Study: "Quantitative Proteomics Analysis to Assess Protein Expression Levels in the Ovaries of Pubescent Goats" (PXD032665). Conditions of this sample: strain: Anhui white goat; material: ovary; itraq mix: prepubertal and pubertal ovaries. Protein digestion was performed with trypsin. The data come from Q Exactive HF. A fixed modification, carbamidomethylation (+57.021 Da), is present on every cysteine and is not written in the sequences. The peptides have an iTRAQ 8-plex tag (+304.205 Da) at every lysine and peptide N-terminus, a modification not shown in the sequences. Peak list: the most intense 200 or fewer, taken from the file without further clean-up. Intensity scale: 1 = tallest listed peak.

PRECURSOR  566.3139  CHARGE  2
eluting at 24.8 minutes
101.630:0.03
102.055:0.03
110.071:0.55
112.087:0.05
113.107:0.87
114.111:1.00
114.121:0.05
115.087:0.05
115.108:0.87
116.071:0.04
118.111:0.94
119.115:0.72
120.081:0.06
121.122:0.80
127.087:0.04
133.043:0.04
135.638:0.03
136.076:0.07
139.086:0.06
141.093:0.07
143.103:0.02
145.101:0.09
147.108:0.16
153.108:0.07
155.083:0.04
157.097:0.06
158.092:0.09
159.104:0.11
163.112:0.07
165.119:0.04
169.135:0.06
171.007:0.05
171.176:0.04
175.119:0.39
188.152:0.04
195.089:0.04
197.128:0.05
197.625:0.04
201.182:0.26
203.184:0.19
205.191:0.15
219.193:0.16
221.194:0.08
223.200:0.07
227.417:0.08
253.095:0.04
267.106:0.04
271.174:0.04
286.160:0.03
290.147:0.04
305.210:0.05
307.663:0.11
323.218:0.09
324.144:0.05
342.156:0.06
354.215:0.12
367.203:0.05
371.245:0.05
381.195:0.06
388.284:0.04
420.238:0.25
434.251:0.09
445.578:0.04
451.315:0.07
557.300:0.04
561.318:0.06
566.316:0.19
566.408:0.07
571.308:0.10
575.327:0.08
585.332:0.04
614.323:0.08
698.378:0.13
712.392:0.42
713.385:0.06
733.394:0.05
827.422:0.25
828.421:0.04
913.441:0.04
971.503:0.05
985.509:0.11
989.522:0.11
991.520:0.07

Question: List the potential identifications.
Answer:
* DHGFPVR [90%]

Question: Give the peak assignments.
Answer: 114.111 reporter ion; 118.111 reporter ion; 115.108 reporter ion; 113.107 reporter ion; 121.122 reporter ion; 119.115 reporter ion; 110.071 Imm-H; 712.392 y6; 175.119 y1; 420.238 b1; 566.316 p++; 354.215 y3-NH3; 158.092 y1-NH3; 614.323 b3; 575.327 y5; 381.195 b4++; 342.156 int. HGF; 371.245 y3; 112.087 Imm-R-NH3; 114.121 reporter ion; 557.300 b2

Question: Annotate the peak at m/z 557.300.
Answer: The peak at m/z 557.300 is b2: the first 2 residues (DH), charge 1+.

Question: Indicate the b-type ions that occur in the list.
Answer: b1, b2, b3 and b4.

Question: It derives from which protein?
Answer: Sulfite oxidase, mitochondrial (SUOX, A0A452DT93), residues 361 to 367 (not unique: other genes encoding it, 2).